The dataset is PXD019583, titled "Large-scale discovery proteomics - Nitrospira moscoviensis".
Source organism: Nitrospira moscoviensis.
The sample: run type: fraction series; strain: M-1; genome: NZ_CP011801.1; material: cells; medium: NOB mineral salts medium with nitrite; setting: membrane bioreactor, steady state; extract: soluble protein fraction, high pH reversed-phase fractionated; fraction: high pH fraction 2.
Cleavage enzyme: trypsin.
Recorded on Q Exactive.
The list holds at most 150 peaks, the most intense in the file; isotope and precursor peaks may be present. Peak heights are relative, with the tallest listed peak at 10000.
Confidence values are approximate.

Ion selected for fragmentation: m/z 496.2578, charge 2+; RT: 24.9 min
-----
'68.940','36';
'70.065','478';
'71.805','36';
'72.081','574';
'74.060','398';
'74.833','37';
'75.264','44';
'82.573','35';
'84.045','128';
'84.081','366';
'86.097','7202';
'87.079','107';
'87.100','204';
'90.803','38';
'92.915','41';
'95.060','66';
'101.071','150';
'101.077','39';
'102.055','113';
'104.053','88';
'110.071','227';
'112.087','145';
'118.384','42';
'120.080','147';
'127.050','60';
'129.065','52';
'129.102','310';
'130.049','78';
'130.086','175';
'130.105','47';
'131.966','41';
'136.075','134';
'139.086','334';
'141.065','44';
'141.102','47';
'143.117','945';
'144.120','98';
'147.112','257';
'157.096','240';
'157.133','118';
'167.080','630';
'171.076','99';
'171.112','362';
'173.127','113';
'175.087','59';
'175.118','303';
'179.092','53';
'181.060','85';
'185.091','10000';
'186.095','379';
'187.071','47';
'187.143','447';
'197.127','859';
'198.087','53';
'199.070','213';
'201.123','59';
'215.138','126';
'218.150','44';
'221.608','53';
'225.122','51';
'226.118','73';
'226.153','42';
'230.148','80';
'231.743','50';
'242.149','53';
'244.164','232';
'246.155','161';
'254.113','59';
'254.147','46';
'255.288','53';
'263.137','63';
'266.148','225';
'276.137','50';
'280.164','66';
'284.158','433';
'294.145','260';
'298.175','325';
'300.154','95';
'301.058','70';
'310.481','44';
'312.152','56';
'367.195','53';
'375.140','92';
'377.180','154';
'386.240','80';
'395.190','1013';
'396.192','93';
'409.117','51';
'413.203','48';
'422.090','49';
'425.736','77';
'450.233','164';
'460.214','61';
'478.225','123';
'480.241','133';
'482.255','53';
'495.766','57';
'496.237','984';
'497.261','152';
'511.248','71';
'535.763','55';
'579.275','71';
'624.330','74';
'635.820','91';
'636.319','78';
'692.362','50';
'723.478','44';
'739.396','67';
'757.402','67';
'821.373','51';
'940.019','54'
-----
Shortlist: {"AVEIEGVM[Oxidation]K": "very likely, 95%"}
Molecular formula: C42H74N10O15S
Precursor error: -4.6 ppm
Matched intensity: 34%
Bonds covered: 6 of 8
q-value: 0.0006
Observed mass: 990.501 Da
Order taken from the database: A1-V2, G6-V7
Interpreted peaks: 72.081 immonium V; 84.045 immonium E-H2O; 84.081 immonium K-NH3; 86.097 immonium L/I; 87.100 immonium L/I+i; 102.055 immonium E; 104.053 immonium M; 129.102 y_1-H2O; 130.086 y_1-NH3; 130.105 y_1-H2O+i; 143.117 a_2; 144.120 a_2+i; 147.112 y_1; 171.112 b_2; 230.148 y_2-CH4SO; 276.137 y_2-H2O; 294.145 y_2; 300.154 b_3; 386.240 y_4-CH4SO; 450.233 y_4; 579.275 y_5; 692.362 y_6